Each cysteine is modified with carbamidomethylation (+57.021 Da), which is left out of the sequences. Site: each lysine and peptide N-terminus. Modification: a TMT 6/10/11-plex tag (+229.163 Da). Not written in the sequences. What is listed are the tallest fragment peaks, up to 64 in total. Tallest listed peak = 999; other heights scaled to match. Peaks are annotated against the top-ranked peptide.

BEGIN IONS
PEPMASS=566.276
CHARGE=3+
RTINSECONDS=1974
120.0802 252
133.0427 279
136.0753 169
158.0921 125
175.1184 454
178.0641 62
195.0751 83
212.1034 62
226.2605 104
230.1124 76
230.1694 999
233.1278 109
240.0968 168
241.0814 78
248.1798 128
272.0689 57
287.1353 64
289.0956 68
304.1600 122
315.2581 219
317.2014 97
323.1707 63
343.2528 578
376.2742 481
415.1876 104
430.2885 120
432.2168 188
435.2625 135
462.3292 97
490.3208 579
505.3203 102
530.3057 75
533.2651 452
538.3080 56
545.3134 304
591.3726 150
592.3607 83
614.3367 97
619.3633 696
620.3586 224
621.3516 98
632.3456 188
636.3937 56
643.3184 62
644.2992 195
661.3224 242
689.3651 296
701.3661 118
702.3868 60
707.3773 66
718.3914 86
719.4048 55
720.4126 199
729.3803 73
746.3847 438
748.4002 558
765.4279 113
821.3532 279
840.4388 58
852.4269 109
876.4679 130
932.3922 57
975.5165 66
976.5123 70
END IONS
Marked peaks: y1 = 175.1184 | y2 = 304.1600 | y3 = 432.2168 | y4 = 533.2651 | y5 = 661.3224 | y6 = 821.3532 | b1 = 343.2528 | b2 = 490.3208 | b3 = 619.3633 | b4 = 748.4002 | b5 = 876.4679 | y1-NH3 = 158.0921 | y2-NH3 = 287.1353 | y3-NH3 = 415.1876 | y5-H2O = 643.3184 | y5-NH3 = 644.2992 | y7-NH3 = 932.3922 | a1 = 315.2581 | a2 = 462.3292 | a3 = 591.3726 | a4 = 720.4126 | int QT-H2O = 212.1034 | int QT = 230.1124 | int QC = 289.0956 | imm F = 120.0802 | imm C(cam) = 133.0427 | tag ion = 230.1694
Interpretation: IFEEQCQTQER (confidence 0.99)
Calculated mass: 1695.8089 Da
Matched intensity: 61%
Bonds covered: 10 of 10
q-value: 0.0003
Taxon: Homo sapiens
Observed mass: 1695.806 Da

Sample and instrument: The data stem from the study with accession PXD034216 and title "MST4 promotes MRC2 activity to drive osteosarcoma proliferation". The sample was taken from Homo sapiens. Recorded for this sample: strain: SaOS-2; material: osteosarcoma cells; tmt mix: MST4 overexpression and empty vector control, three replicates each. Proteolytic enzyme: trypsin. Which instrument and fragmentation? Orbitrap Fusion and HCD.